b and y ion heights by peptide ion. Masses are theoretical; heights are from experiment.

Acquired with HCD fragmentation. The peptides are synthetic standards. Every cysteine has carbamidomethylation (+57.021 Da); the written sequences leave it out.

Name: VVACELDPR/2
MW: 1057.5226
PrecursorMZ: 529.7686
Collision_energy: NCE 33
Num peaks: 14
175.119 19 y1
199.144 16 b2
270.181 3 b3
272.172 100 y2
315.166 1 y5++
387.199 1 y3
430.212 1 b4
500.283 2 y4
559.254 1 b5
629.325 3 y5
672.339 1 b6
789.356 3 y6
860.393 9 y7
959.461 1 y8

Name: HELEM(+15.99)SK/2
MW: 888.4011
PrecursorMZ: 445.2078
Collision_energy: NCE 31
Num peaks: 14
147.113 69 y1
234.145 26 y2
255.121 3 b4++
267.109 100 b2
328.639 1 b5++
372.155 4 b6++
380.193 14 b3
381.180 16 y3
509.235 29 b4
510.223 16 y4
623.307 60 y5
656.271 12 b5
743.303 7 b6
752.349 46 y6

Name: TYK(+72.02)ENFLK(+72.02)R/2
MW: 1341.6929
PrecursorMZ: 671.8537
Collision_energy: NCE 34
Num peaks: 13
175.119 66 y1
265.118 10 b2
375.235 20 y2
465.234 14 b3
488.319 17 y3
539.798 10 y7++
594.277 4 b4
621.330 3 y8++
635.388 16 y4
749.430 60 y5
878.473 100 y6
1078.589 97 y7
1241.652 5 y8

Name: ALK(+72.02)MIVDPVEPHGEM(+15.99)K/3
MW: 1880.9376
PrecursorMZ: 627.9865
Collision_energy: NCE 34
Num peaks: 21
147.113 28 y1
185.128 27 b2
294.148 15 y2
309.139 6 y5++
357.666 14 y6++
385.245 100 b3
423.191 5 y3
480.212 17 y4
516.285 19 b4
520.247 69 y9++
577.761 22 y10++
617.271 15 y5
629.369 9 b5
714.324 99 y6
749.357 8 y13++
843.367 27 y7
843.464 5 b7
942.435 10 y8
1039.488 64 y9
1154.515 38 y10
1253.583 22 y11

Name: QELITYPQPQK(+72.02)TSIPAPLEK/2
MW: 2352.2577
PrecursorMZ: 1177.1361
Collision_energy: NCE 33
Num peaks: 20
147.113 8 y1
258.108 55 b2
276.155 6 y2
371.193 61 b3
484.277 9 b4
486.292 52 y4
557.329 7 y5
585.324 6 b5
654.382 100 y6
690.890 6 y12++
767.466 12 y7
854.498 10 y8
934.494 15 b16++
935.501 8 y16++
955.546 9 y9
1155.662 7 y10
1198.610 5 b10
1380.773 39 y12
1605.885 50 y14
1768.948 6 y15

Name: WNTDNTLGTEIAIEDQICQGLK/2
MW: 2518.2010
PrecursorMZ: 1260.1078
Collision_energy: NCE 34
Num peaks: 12
147.113 82 y1
260.197 87 y2
301.130 32 b2
317.218 43 y3
605.308 100 y5
846.450 46 y7
961.477 79 y8
1090.520 72 y9
1203.604 57 y10
1274.641 87 y11
1387.725 54 y12
1674.837 86 y15

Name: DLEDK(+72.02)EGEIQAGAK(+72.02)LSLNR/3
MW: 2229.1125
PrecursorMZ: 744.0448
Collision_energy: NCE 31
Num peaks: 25
175.119 100 y1
229.118 72 b2
289.162 17 y2
358.161 16 b3
402.246 14 y3
489.278 60 y4
551.251 5 b9++
602.362 42 y5
615.280 8 b10++
621.862 6 y11++
650.799 5 b11++
673.304 17 b5
779.415 7 y14++
802.346 6 b6
802.478 1 y6
859.368 11 b7
873.515 6 y7
930.537 69 y8
971.486 2 b17++
988.411 27 b8
1001.574 51 y9
1101.495 3 b9
1229.553 4 b10
1242.716 67 y11
1300.590 1 b11

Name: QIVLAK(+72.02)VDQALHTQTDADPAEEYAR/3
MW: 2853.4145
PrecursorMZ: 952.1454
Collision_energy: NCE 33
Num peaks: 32
175.119 6 y1
242.150 28 b2
246.156 2 y2
341.218 18 b3
409.219 6 y3
418.201 1 y7++
454.302 4 b4
525.340 3 b5
538.262 7 y4
667.305 2 y5
725.456 1 b6
738.342 2 y6
802.353 9 y14++
835.394 100 y7
858.895 3 y15++
894.413 2 y16++
950.421 10 y8
958.443 5 y17++
1015.956 12 y18++
1021.458 14 y9
1065.490 16 y19++
1136.485 8 y10
1165.548 15 y20++
1201.067 20 y21++
1237.533 15 y11
1257.609 14 y22++
1307.143 11 y23++
1365.592 10 y12
1466.639 23 y13
1603.698 15 y14
1716.782 5 y15
1787.819 2 y16

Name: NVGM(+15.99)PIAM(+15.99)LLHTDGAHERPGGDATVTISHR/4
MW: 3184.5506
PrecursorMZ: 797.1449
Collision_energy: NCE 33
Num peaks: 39
175.119 17 y1
214.119 45 b2
256.651 1 y4++
271.140 37 b3
399.210 3 y3
418.175 17 b4
512.294 2 y4
613.342 5 y5
659.656 2 y19+++
683.863 6 y13++
699.349 2 b7
705.342 10 y20+++
743.037 5 y21+++
748.384 6 y14++
777.376 3 b15++
780.732 4 y22+++
813.458 2 y7
816.914 7 y15++
829.743 8 y23+++
845.906 1 b16++
852.432 3 y16++
853.422 27 y24+++
880.943 43 y17++
884.495 17 y8
891.117 8 y25+++
923.468 100 y26+++
929.790 2 b27+++
938.456 16 y18++
972.480 5 y27+++
988.980 42 y19++
991.487 18 y28+++
1057.510 67 y20++
1114.052 30 y21++
1170.594 16 y22++
1210.617 9 y12
1244.111 5 y23++
1279.630 10 y24++
1336.172 2 y25++
1384.698 3 y26++